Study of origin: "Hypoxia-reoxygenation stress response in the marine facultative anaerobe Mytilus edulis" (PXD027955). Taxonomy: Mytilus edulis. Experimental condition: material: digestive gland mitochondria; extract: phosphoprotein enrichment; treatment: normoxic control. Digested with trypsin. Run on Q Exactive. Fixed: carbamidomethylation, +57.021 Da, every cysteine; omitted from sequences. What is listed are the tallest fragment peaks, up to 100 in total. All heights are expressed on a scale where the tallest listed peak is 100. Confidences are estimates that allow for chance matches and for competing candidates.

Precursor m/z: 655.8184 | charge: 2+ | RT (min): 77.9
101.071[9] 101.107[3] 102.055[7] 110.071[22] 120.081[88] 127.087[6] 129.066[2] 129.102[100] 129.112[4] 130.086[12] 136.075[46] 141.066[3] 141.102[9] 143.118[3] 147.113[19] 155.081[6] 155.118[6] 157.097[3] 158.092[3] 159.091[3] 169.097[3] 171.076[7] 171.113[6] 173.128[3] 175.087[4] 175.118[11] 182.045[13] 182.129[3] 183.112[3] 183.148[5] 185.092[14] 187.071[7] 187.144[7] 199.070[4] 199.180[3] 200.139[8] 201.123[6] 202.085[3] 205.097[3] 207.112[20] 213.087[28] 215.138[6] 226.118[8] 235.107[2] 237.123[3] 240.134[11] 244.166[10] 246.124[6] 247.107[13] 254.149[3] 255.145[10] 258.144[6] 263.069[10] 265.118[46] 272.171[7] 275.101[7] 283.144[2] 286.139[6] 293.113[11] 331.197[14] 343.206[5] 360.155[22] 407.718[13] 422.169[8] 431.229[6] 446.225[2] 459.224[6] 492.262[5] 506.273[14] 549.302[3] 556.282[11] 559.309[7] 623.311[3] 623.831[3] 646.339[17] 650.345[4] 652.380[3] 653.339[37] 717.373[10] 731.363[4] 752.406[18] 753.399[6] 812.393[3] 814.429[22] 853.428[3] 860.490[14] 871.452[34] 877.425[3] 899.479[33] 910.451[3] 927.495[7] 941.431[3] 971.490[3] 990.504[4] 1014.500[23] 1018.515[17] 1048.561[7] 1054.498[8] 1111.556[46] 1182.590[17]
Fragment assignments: [(147.113, "y1"), (244.166, "y2"), (331.197, "y3"), (446.225, "y4"), (559.309, "y5"), (646.339, "y6"), (717.373, "y7"), (814.429, "y8"), (407.718, "y8++"), (871.452, "y9"), (1018.515, "y10"), (293.113, "b2"), (129.102, "y1-H2O"), (130.086, "y1-NH3"), (275.101, "b2-H2O"), (422.169, "b3-H2O"), (102.055, "a1"), (265.118, "a2"), (226.118, "int. GPA"), (101.107, "K immonium"), (120.081, "F immonium"), (136.075, "Y immonium")]
Candidates:
  EYFGPASLDSPK (99%)
Modifications: none | Formula: C60H87N13O20 | Error: +2.5 ppm | Bond coverage: 10 of 11 | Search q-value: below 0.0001 | Observed mass: 1309.622 Da | Order not fixed by the main ion series: E1-Y2
Probably mixed in: KAPDFVFYAPR, charge 2, m/z 655.85; its peaks: y1 175.118, b2 200.139, y2 272.171, y3 343.206, y4 506.273, y5 653.339, y6 752.406, y7 899.479, y8 1014.500, y9 1111.556, y10 1182.590